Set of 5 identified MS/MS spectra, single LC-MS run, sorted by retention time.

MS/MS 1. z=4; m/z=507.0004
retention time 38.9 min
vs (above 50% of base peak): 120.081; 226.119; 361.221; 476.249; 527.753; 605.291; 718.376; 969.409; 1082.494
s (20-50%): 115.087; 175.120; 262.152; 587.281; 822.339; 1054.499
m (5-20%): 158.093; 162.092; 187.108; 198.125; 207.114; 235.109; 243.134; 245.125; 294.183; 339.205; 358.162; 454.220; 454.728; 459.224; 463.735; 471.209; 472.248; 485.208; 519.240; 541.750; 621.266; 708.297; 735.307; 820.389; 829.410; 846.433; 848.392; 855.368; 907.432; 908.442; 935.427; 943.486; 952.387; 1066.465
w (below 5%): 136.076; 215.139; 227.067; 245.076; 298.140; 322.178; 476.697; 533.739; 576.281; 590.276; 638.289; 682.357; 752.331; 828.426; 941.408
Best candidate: FSGYREDNIPQLEDVSR [99%]
Chemical formula: C87H133N25O31; Protein match: Tyrosine 3-monooxygenase (TH, P07101); Residues: 292-308
Matched peaks: y1 175.120, y2 262.152, y3 361.221, y4 476.249, y5 605.291, y6 718.376, y7 846.433, y8 943.486, y8++ 472.248, b2 235.109, b7 855.368, b8 969.409, b8++ 485.208, b9 1082.494, b9++ 541.750, b10++ 590.276, y1-NH3 158.093, y2-NH3 245.125, y4-NH3 459.224, y5-H2O 587.281, y7-H2O 828.426, y7-NH3 829.410, y8-NH3++ 463.735, b8-NH3 952.387, b8-NH3++ 476.697, a2 207.114, a9 1054.499, int. VS 187.108, int. PQ-CO 198.125, int. LE-CO 215.139, int. PQ 226.119, int. ED-H2O 227.067, int. LE 243.134, int. ED 245.076, int. IPQ 339.205, int. LED 358.162, imm F 120.081, imm Y 136.076

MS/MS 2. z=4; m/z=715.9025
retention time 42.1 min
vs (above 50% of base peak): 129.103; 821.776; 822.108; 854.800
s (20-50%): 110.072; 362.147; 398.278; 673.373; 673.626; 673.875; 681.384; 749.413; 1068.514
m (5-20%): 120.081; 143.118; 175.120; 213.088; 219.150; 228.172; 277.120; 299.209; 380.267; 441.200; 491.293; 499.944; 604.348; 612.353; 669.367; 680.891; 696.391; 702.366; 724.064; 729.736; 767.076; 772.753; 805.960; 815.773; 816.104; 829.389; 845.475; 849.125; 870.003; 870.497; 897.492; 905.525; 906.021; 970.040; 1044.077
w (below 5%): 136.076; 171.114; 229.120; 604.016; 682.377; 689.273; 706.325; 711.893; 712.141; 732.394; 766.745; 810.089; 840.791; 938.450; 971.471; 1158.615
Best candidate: AVKVFETFEAKIHHLETRPAQRPR [99%]
Chemical formula: C129H206N40O34; Protein match: Tyrosine 3-monooxygenase (TH, P07101); Residues: 130-153
Matched peaks: y1 175.120, y8++ 491.293, y10++ 612.353, y11++ 680.891, y12++ 749.413, y12+++ 499.944, y13++ 805.960, y14++ 870.003, y15++ 905.525, y15+++ 604.016, y16++ 970.040, y18+++ 729.736, y19++ 1158.615, y19+++ 772.753, y20+++ 821.776, y21+++ 854.800, y22+++ 897.492, b2 171.114, b3 299.209, b4 398.278, b4-H2O 380.267, b12-H2O++ 673.373, b12-NH3++ 673.875, a2 143.118, int. VK 228.172, int. FE 277.120, imm H 110.072, imm F 120.081, y20+++ isotope 822.108, y14++ isotope 870.497, y15++ isotope 906.021

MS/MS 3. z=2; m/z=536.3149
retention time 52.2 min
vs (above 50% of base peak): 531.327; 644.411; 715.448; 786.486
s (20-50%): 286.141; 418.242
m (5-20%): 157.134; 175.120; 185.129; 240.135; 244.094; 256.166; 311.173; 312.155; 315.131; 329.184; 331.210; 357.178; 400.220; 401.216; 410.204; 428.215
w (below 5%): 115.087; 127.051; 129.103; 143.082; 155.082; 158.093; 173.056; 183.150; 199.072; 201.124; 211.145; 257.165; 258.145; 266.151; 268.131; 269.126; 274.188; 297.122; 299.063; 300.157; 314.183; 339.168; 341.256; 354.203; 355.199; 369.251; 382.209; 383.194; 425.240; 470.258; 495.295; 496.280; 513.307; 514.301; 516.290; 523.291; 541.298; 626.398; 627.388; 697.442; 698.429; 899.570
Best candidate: GDLAALLSGVR [99%]
Chemical formula: C46H82N14O15; Protein match: Tyrosine 3-monooxygenase (TH, P07101); Residues: 170-180
Matched peaks: y1 175.120, y2 274.188, y3 331.210, y4 418.242, y5 531.327, y6 644.411, y7 715.448, y8 786.486, y9 899.570, b2 173.056, b3 286.141, b4 357.178, b5 428.215, b6 541.298, y1-NH3 158.093, y2-NH3 257.165, y3-NH3 314.183, y4-NH3 401.216, y5-NH3 514.301, y6-H2O 626.398, y6-NH3 627.388, y7-H2O 697.442, b3-H2O 268.131, b4-H2O 339.168, b5-H2O 410.204, b6-H2O 523.291, a3 258.145, a4 329.184, a5 400.220, a6 513.307, int. AA-CO 115.087, int. AA 143.082, int. LA-CO 157.134, int. LA 185.129, int. LS 201.124, int. LAA 256.166, int. DLA 300.157, int. LAAL 369.251

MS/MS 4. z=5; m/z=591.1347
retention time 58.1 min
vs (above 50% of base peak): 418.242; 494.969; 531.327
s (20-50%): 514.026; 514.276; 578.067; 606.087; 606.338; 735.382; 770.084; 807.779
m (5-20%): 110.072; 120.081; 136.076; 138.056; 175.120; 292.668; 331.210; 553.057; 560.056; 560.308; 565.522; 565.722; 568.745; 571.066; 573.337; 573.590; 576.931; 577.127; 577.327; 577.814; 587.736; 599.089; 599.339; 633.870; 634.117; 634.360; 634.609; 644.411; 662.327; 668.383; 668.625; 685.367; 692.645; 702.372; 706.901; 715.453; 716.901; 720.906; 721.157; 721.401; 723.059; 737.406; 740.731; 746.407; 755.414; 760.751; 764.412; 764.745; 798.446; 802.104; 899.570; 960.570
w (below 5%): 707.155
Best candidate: AGGPHLEYFVRLEVRRGDLAALLSGVR [90%]
Chemical formula: C132H215N41O36; Protein match: Tyrosine 3-monooxygenase (TH, P07101); Residues: 154-180
Matched peaks: y1 175.120, y3 331.210, y4 418.242, y5 531.327, y6 644.411, y7 715.453, y9 899.570, y14+++ 494.969, y25^5 565.522, y26^5 576.931, b7 662.327, b13++ 735.382, b20+++ 746.407, b21+++ 770.084, b22+++ 807.779, imm H 110.072, imm F 120.081, imm Y 136.076, y25^5 isotope 565.722, y26^5 isotope 577.127, y26^5 2nd isotope 577.327

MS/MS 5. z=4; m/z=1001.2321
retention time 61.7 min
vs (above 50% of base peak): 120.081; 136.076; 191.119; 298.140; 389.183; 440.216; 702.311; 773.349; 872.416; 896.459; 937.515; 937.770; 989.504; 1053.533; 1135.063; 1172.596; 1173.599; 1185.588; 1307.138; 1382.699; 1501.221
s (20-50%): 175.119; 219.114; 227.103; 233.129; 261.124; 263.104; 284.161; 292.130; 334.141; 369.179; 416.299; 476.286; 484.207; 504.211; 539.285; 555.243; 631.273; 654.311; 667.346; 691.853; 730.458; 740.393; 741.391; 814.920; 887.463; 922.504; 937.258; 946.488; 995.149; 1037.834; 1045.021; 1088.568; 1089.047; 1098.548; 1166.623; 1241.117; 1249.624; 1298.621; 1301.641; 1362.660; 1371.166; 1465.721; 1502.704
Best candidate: AFDPEAAAVQPYQDQTYQSVYFVSESFSDAKDKLR with an M+1 precursor [90%]
Chemical formula: C180H262N44O60; Protein match: Tyrosine 3-monooxygenase (TH, P07101); Residues: 442-476
Matched peaks: y1 175.119, y3 416.299, y6 730.458, y10 1166.623, y12 1382.699, y12++ 691.853, y13++ 741.391, y14++ 814.920, y15++ 896.459, y17++ 989.504, y18++ 1053.533, y19++ 1135.063, y20++ 1185.588, y21++ 1249.624, y22++ 1307.138, y23++ 1371.166, y25++ 1501.221, b2 219.114, b3 334.141, b6 631.273, b7 702.311, b8 773.349, b9 872.416, y18-NH3++ 1045.021, y21-NH3++ 1241.117, y22-NH3++ 1298.621, y23-NH3++ 1362.660, a2 191.119, int. PE 227.103, int. PY-CO 233.129, int. PY 261.124, int. FD 263.104, int. YQ 292.130, int. PEA 298.140, int. PEAA 369.179, int. QPY 389.183, int. PEAAA 440.216, int. PYQD 504.211, int. PEAAAV 539.285, imm F 120.081, imm Y 136.076

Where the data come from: Species sampled: Homo sapiens. Digestion enzyme: trypsin. Dissociation method: HCD.